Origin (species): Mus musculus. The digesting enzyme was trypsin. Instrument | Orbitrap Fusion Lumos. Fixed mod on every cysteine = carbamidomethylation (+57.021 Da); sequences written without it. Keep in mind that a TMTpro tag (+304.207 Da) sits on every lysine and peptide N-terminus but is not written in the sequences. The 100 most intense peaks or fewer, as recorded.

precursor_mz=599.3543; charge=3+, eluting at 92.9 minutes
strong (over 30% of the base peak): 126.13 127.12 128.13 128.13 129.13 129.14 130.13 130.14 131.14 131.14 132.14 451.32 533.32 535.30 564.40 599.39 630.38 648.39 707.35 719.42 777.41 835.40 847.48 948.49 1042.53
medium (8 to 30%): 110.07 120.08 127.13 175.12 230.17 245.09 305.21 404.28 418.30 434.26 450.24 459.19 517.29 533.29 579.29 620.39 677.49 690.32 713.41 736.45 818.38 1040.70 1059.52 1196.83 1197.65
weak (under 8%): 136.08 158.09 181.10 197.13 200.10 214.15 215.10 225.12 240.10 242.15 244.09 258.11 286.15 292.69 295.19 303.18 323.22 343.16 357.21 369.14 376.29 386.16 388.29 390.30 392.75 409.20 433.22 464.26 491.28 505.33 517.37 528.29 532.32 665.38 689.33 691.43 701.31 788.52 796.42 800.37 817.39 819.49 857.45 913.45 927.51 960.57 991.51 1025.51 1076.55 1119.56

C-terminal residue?
Residue: lysine (K).

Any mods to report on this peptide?
Yes, modified as follows: oxidation on M4.

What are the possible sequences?
VEPM(+15.99)VDQLLK
P(correct): 0.99

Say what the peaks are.
126.13: reporter
127.12: reporter
127.13: reporter
128.13: reporter
128.13: reporter
129.13: reporter
129.14: reporter
130.13: reporter
130.14: reporter
131.14: reporter
131.14: reporter
132.14: reporter
305.21: tag ion
343.16: VDQ internal
376.29: a1+
404.28: b1+
451.32: y1+
459.19: PM(+15.99)VD internal
505.33: a2+
533.32: b2+
564.40: y2+
630.38: b3+
677.49: y3+
713.41: b4-CH4SO+
777.41: b4+
788.52: y4-NH3+
927.51: b6-CH4SO+
991.51: b6+
1119.56: b7+
Another precursor seems to contribute: ETLAQLQQEFQR, charge 3, m/z 598.99; its peaks: y1+ 175.12, y2+ 303.18, y3+ 450.24, b2+ 535.30, y4+ 579.29, b3+ 648.39, y5+ 707.35, b4+ 719.42, y6+ 835.40, b5+ 847.48, y7+ 948.49, b6+ 960.57, y8+ 1076.55